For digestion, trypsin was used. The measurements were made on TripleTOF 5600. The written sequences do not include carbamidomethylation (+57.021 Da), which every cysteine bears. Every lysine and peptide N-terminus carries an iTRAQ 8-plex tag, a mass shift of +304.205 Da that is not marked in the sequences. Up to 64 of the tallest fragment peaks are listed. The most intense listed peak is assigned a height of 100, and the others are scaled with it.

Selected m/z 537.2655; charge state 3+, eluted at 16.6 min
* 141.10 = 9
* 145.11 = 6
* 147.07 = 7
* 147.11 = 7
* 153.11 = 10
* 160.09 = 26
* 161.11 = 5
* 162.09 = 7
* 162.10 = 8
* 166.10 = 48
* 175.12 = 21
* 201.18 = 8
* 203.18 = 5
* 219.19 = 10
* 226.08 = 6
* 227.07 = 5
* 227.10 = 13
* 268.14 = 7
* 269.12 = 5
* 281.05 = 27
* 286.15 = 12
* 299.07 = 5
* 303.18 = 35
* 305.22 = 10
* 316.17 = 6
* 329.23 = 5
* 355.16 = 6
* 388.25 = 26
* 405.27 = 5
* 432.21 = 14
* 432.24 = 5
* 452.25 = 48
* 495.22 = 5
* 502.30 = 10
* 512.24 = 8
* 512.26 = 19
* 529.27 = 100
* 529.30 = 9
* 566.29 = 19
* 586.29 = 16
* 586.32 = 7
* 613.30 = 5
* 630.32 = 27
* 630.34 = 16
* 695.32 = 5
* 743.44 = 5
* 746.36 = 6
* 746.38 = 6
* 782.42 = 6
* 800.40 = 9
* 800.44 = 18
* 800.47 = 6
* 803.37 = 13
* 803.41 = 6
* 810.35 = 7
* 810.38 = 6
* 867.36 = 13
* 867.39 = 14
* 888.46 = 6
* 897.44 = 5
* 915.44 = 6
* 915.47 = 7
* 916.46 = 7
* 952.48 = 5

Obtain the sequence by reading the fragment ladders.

The precursor sits at m/z 537.2655 with charge 3+, so the neutral mass is 1608.775 Da.

y ions in order from the C-terminus, measured from water plus a proton (19.018):
y1 175.12: +156.10 = R
y2 303.18: +128.06 = Q
y3 432.21: +129.03 = E
y4 529.27: +97.06 = P
y5 630.32: +101.05 = T
y7 800.44: +170.12 = possibly A + V, or G + L/I (order not shown)
Difference between MH+ and the last y ion: 809.34 = an open gap

b series from the N-terminal end, starting value H+ (1.007):
b1 452.25: +451.24 = M(+15.99) with the terminal +304.21
b2 566.29: +114.04 = N
b3 695.32: +129.03 = E
b4 810.35: +115.03 = D

Putting the steps together: M(+15.99)NED[170.12]TPEQR. This is not a full sequence.

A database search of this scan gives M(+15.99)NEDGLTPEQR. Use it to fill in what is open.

170.12 = GL (calculated 170.106)
The peptide's calculated mass is 1608.772 Da.

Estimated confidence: almost certain
Fragment annotation: 175.12 [y1]; 303.18 [y2]; 432.21 [y3]; 529.27 [y4]; 630.32 [y5]; 800.44 [y7]; 915.44 [y8]; 452.25 [b1]; 566.29 [b2]; 695.32 [b3]; 810.35 [b4]; 867.39 [b5]; 286.15 [y2-NH3]; 512.26 [y4-NH3]; 613.30 [y5-NH3]; 782.42 [y7-H2O]; 897.44 [y8-H2O]; 502.30 [b2-CH4SO]; 355.16 [internal PEQ]